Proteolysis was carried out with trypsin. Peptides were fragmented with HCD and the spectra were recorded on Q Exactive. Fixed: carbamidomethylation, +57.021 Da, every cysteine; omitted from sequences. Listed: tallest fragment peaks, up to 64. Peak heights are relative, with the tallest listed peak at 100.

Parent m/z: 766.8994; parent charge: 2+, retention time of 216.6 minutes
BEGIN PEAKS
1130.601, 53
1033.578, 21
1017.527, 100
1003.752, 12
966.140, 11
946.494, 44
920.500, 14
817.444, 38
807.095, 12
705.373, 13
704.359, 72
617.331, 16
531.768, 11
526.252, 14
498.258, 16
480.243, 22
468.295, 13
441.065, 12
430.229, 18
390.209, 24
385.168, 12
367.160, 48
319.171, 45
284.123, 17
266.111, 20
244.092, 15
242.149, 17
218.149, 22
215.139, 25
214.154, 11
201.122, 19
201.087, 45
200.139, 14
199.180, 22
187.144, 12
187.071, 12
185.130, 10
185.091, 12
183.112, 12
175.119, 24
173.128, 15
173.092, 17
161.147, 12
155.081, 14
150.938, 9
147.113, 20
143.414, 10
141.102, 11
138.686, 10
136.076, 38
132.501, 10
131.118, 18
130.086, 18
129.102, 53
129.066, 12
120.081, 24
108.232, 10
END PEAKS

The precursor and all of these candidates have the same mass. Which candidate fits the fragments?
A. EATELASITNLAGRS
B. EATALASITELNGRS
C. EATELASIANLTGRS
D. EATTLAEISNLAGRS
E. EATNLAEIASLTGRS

Best fit: D

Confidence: 99%
Explained peaks: 129.07 = AG internal, 173.09 = a2, 173.13 = IS-28 internal, 183.11 = IS-18 internal, 187.14 = TL-28 internal, 201.09 = b2, 201.12 = IS internal, 215.14 = TL internal, 242.15 = LAG internal, 284.12 = b3-18, 319.17 = y3, 385.17 = b4-18, 390.21 = y4, 498.26 = b5-18, 617.33 = y6, 704.36 = y7, 705.37 = b14-18^2, 817.44 = y8, 946.49 = y9, 1017.53 = y10, 1130.60 = y11